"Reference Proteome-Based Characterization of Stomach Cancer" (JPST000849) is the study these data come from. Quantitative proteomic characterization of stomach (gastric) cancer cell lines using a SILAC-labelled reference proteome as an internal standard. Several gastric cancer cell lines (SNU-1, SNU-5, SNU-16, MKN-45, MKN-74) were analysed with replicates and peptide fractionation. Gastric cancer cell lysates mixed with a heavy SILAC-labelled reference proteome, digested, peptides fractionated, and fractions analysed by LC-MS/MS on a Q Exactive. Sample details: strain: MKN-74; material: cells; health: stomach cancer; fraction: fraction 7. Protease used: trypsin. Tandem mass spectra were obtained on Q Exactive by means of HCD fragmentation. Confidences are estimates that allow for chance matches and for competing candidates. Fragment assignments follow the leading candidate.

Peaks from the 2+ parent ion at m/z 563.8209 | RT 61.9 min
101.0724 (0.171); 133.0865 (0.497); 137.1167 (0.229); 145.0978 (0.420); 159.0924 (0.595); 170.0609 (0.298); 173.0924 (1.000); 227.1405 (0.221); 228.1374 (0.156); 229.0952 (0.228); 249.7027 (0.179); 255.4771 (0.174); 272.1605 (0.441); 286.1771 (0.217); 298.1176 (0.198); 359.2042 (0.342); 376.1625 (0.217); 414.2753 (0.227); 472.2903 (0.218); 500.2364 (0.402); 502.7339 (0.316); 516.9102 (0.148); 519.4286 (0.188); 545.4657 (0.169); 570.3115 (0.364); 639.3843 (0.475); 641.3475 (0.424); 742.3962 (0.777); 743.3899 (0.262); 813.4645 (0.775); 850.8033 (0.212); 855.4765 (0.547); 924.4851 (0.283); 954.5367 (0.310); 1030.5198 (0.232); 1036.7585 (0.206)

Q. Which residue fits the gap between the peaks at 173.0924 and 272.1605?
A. Subtraction gives 99.0681, which matches the residue mass of valine (V) (99.0684).

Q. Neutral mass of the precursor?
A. The neutral mass is 1125.627 Da, from (m/z − 1.00728) × 2.

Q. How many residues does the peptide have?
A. Number of residues: 11.

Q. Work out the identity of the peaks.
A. y5 at 570.3115 | y6 +A at 641.3475 | y7 +T at 742.3962 | y8 +L at 855.4765 | y9 +V at 954.5367 | b2 +TA at 173.0924 | b3 +V at 272.1605 | a2 at 145.0978 | LTA internal at 286.1771

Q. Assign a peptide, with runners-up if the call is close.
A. TAVLTAFANGR(+6)
Probability correct: 0.99

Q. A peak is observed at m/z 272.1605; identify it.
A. For m/z 272.1605, the assignment is b3: the first 3 residues (TAV), charge 1+.

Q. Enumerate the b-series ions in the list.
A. b2 and b3.

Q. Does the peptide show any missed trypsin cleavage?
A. There are none.